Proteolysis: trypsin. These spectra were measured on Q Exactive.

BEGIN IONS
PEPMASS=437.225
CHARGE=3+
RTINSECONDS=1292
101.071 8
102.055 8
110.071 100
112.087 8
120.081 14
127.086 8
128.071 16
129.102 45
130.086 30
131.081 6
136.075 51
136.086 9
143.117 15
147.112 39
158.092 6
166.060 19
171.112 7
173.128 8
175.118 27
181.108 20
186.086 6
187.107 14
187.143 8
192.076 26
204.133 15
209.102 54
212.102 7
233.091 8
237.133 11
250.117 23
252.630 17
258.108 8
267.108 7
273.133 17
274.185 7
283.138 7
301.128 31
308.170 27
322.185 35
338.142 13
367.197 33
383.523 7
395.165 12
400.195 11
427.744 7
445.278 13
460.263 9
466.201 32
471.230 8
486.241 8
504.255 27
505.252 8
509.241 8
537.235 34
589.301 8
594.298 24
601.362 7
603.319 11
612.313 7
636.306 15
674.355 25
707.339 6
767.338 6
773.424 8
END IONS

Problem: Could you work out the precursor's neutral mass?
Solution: The neutral mass is 1308.653 Da, from (m/z − 1.00728) × 3.

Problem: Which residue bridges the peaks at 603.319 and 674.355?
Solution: Spacing 71.036 -> alanine (A), residue mass 71.037.

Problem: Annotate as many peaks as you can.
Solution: imm E = 102.06, imm H = 110.07, y1-H2O = 129.10, y1-NH3 = 130.09, imm Y = 136.08, internal-AV-CO = 143.12, y1 = 147.11, internal-AV = 171.11, a2 = 181.11, y2-NH3 = 187.11, y2 = 204.13, b2 = 209.10, internal-VH = 237.13, y4^2 = 252.63, internal-EGA = 258.11, internal-HE = 267.11, internal-HY-CO = 273.13, internal-HY = 301.13, internal-AVH = 308.17, b3 = 338.14, y3 = 367.20, b4 = 395.17, internal-VHY = 400.20, b5 = 466.20, internal-AVHY = 471.23, y4-H2O = 486.24, y4 = 504.26, a6 = 509.24, b6 = 537.24, y5 = 603.32, b7 = 636.31, y6 = 674.36, b8 = 707.34, y7 = 773.42

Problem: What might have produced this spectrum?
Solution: AHEGAAVAVHYGK - 99%